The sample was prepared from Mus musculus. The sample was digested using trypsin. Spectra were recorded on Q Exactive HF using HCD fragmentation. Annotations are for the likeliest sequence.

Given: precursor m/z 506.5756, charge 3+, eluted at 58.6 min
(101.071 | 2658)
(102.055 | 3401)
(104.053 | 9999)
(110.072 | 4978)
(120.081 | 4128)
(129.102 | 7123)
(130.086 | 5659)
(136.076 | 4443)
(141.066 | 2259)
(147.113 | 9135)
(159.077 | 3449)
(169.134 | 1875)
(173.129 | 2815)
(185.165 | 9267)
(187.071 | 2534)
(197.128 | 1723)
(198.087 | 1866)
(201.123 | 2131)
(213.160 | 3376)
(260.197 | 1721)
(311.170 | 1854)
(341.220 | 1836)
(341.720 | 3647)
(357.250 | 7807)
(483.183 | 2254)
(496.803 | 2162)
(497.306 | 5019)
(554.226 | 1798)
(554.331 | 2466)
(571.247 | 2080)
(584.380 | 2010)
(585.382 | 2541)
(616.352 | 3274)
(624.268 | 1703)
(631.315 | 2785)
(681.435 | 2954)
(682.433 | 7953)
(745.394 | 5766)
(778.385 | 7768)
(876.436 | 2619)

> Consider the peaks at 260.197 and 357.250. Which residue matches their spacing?
Delta = 97.053; match: proline (P) (residue mass 97.053).

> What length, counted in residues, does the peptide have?
Residues: 14.

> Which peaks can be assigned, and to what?
147.113 is y1+ +K; 260.197 is y2+ +L; 357.250 is y3+ +P; 616.352 is y5+ +MQ; 745.394 is y6+ +E; 876.436 is y7+ +M; 571.247 is b6+; 129.102 is y1-H2O+; 130.086 is y1-NH3+; 483.183 is b5-NH3+; 554.226 is b6-NH3+; 624.268 is b7-H2O+; 101.071 is a1+; 102.055 is immonium E; 104.053 is immonium M

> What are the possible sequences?
QQDGAAAMEMQPLK
Estimated confidence: confident
Other candidates: -

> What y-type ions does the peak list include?
y1, y2, y3, y5, y6 and y7.